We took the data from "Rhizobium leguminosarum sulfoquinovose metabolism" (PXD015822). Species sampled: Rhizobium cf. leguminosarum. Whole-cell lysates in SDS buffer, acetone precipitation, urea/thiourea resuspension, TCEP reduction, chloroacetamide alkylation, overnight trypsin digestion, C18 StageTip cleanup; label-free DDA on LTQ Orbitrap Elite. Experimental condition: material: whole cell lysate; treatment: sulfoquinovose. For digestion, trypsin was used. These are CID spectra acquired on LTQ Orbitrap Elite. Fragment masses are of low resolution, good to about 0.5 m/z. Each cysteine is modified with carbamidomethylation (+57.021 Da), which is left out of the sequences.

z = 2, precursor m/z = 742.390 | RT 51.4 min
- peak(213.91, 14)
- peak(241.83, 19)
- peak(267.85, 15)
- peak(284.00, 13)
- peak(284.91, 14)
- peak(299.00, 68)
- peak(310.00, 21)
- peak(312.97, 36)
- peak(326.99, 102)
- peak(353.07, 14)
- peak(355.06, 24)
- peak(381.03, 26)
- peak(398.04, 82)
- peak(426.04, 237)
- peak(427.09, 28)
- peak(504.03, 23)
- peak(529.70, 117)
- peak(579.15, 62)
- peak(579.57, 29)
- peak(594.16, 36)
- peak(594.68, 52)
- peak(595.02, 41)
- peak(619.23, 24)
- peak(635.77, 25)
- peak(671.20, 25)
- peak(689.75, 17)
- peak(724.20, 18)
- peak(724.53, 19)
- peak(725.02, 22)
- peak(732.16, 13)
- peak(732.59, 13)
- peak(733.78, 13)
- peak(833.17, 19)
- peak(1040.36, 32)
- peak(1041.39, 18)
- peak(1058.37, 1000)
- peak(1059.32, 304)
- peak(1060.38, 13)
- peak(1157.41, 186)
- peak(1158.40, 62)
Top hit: AAAIVPQTLDEAER
Certainty: 99%
Modified residues: none
Chemical formula: C63H106N18O23
Intensity explained: 84%
Cleavages seen: 7 of 13
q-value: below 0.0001
Neutral mass: 1482.765 Da
Stretches of unproven order: P6-T8, E11-R14
Annotated peaks: 213.91 [b3]; 299.00 [a4]; 310.00 [b4-NH3]; 326.99 [b4]; 398.04 [a5]; 426.04 [b5]; 427.09 [b5 M+1]; 504.03 [y4]; 529.70 [y9++]; 579.15 [y10++]; 619.23 [y5]; 635.77 [y11++]; 671.20 [y12++]; 732.16 [y6]; 1040.36 [y9-H2O]; 1058.37 [y9]; 1059.32 [y9 M+1]; 1157.41 [y10]; 1158.40 [y10 M+1]